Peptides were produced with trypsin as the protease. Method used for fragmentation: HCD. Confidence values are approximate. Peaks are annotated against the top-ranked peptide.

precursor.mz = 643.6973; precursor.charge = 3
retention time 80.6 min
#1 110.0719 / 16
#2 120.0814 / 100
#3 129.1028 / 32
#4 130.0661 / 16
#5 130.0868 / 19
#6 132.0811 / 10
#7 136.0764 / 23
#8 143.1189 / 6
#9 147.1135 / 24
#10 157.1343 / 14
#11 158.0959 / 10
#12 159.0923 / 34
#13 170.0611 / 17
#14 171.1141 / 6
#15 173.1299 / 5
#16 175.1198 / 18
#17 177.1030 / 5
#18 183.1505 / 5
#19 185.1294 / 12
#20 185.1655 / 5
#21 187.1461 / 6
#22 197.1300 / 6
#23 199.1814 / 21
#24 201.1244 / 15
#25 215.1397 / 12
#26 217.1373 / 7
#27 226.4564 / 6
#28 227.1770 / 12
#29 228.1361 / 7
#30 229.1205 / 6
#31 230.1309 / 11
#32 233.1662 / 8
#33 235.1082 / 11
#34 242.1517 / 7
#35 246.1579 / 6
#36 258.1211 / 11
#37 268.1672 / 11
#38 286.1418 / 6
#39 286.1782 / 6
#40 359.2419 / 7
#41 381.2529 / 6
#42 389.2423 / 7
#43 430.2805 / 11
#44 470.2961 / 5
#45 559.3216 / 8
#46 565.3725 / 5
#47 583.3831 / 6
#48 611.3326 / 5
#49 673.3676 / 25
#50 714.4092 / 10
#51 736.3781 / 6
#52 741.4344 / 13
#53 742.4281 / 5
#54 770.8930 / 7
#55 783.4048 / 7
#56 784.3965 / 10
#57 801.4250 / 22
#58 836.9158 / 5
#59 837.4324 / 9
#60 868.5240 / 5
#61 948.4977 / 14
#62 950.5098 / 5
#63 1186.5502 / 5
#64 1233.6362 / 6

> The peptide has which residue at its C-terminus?
R, arginine.

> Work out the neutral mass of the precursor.
From (m/z − 1.00728) × 3 we get 1928.070 Da.

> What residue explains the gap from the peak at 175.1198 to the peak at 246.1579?
A residue mass of 71.0371, that of alanine (A), matches the observed gap of 71.0381.

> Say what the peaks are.
immonium F = 120.0814, y1-NH3+ = 158.0959, y1+ = 175.1198, a2+ = 199.1814, b2+ = 227.1770, int ALG = 242.1517, y2+ = 246.1579, int LAT-H2O = 268.1672, int LGD = 286.1418, int LAT = 286.1782, y3+ = 359.2419, b4-H2O+ = 381.2529, y4+ = 430.2805, y5+ = 559.3216, b6-H2O+ = 565.3725, b6+ = 583.3831, y6+ = 673.3676, y7-H2O+ = 783.4048, y7-NH3+ = 784.3965, y7+ = 801.4250, b9+ = 868.5240, y8+ = 948.4977, y11+ = 1233.6362

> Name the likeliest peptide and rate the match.
LLATLALGDLFQNEALAR
How sure: very high, 99%

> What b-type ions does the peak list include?
b2, b6 and b9.

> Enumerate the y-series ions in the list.
y1, y2, y3, y4, y5, y6, y7, y8 and y11.

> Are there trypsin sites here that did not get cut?
None were missed.